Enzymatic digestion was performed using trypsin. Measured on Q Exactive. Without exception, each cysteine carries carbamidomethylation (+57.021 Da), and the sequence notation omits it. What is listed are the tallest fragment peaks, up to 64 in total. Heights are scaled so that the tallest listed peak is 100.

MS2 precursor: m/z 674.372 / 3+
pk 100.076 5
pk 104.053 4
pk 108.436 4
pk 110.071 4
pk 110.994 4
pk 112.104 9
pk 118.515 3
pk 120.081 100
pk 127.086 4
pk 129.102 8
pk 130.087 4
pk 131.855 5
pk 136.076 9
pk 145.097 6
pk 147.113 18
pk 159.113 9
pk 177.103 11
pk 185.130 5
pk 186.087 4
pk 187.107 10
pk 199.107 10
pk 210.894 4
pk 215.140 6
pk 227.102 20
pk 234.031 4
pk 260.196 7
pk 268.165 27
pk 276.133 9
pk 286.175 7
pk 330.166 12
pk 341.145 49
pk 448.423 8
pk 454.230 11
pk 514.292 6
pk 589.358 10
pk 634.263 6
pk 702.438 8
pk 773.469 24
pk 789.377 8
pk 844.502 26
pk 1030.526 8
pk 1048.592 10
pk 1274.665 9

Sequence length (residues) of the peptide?
Residue count: 19.

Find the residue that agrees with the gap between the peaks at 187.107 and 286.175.
A residue mass of 99.068, that of valine (V), matches the observed gap of 99.068.

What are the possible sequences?
* VSVYPENIAGFAALTDIIK | high, 99%

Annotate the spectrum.
mz,ion
120.081,F immonium
129.102,y1-H2O
130.087,y1-NH3
136.076,Y immonium
147.113,y1
159.113,a2
185.130,internal IA
187.107,b2
199.107,internal PE-CO
215.140,internal LT
227.102,internal PE
260.196,y2
268.165,b3-H2O
276.133,internal AGF
286.175,b3
330.166,internal LTD
341.145,internal PEN
454.230,internal PENI
589.358,y5
702.438,y6
773.469,y7
789.377,b7
844.502,y8
1030.526,b10
1048.592,y10